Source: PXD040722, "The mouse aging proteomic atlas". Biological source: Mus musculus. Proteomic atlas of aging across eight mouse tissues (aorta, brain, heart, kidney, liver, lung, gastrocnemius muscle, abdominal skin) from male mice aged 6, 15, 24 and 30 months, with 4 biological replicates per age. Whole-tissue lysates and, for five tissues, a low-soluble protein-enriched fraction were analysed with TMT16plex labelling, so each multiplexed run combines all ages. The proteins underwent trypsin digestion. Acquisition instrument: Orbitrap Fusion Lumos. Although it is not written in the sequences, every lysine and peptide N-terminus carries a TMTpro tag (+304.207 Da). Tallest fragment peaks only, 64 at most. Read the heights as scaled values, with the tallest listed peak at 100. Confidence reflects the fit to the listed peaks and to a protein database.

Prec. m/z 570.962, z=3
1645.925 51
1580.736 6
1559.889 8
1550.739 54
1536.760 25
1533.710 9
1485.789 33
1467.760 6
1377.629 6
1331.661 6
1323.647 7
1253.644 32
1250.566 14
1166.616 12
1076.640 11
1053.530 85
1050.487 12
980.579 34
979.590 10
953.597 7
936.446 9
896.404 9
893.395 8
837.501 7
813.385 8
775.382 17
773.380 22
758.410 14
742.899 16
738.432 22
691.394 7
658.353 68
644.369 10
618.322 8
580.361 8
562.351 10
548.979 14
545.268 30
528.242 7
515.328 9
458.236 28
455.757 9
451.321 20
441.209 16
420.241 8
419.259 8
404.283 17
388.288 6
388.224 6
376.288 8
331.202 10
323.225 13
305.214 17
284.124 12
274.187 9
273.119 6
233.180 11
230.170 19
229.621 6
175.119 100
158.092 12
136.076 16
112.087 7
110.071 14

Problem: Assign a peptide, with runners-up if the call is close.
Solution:
#1 RAENYDISPADR: 99%

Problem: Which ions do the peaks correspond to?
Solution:
y1 175.119
b6 1053.530
y6 658.353
b8 1253.644
y5 545.268
y4 458.236
b11 1536.760
y7 773.380
intact tag 305.214
imm(Y) 136.076
y4-NH3 441.209
b4-NH3 758.410
y11 1250.566
y9 1050.487
b7 1166.616
y1-NH3 158.092
internal-PAD 284.124
b3-NH3 644.369
b3++ 331.202
b2-NH3 515.328
y8 936.446
b8-H2O++ 618.322
y5-NH3 528.242
imm(R-NH3) 112.087
y2-NH3 273.119
y4++ 229.621
b4++ 388.224

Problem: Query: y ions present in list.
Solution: y1, y4, y5, y6, y7, y8, y9 and y11.

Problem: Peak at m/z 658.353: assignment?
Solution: The signal at m/z 658.353 corresponds to y6, namely the last 6 residues (ISPADR), charge 1+.

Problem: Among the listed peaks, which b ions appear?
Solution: b3, b4, b6, b7, b8 and b11.

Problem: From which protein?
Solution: Ubiquitin-like modifier-activating enzyme 1 (Uba1, Q02053), residues 869 to 880.